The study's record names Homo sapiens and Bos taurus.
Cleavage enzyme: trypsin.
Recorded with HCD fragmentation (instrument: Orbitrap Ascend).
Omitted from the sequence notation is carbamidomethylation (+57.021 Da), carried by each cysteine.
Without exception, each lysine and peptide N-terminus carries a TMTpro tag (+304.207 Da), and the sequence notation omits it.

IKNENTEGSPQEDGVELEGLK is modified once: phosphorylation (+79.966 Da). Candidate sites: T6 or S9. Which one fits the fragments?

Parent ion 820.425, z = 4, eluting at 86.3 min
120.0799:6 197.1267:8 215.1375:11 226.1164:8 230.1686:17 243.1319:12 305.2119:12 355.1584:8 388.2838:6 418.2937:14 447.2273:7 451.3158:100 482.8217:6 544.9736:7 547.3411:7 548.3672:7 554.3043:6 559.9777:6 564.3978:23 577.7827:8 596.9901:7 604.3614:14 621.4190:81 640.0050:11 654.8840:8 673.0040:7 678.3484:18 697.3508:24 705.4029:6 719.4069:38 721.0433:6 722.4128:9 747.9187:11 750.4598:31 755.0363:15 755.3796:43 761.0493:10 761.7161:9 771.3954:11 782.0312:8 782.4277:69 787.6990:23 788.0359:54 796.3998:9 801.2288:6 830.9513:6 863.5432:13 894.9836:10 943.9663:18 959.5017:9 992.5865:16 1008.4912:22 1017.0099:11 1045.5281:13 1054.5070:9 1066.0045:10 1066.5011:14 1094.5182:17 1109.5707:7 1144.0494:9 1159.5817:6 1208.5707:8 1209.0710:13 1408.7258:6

Localization to S9 is in line with b6 2+ at 654.8840, b7 2+ at 719.4069 and b8 2+ at 747.9187; localization to T6 is not. The site is S9: IKNENTEGS(ph)PQEDGVELEGLK.

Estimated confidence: very high, 99%
Peak identities:
* 215.1375 = EL-CO internal
* 226.1164 = PQ internal
* 243.1319 = EL internal
* 305.2119 = tag ion
* 355.1584 = PQE internal
* 418.2937 = b1
* 451.3158 = y1
* 482.8217 = b3 2+
* 547.3411 = b4 2+
* 564.3978 = y2
* 604.3614 = b5 2+
* 621.4190 = y3
* 654.8840 = b6 2+
* 719.4069 = b7 2+
* 747.9187 = b8 2+
* 750.4598 = y4
* 782.4277 = b9-H3PO4 2+
* 830.9513 = b10-H3PO4 2+
* 863.5432 = y5
* 894.9836 = b11-H3PO4 2+
* 943.9663 = b11 2+
* 959.5017 = b12-H3PO4 2+
* 992.5865 = y6
* 1008.4912 = b12 2+
* 1017.0099 = b13-H3PO4 2+
* 1045.5281 = b14-H3PO4 2+
* 1066.0045 = b13 2+
* 1066.5011 = b13 2+ isotope
* 1094.5182 = b14 2+
* 1144.0494 = b15 2+
* 1159.5817 = b16-H3PO4 2+
* 1208.5707 = b16 2+
* 1209.0710 = b16 2+ isotope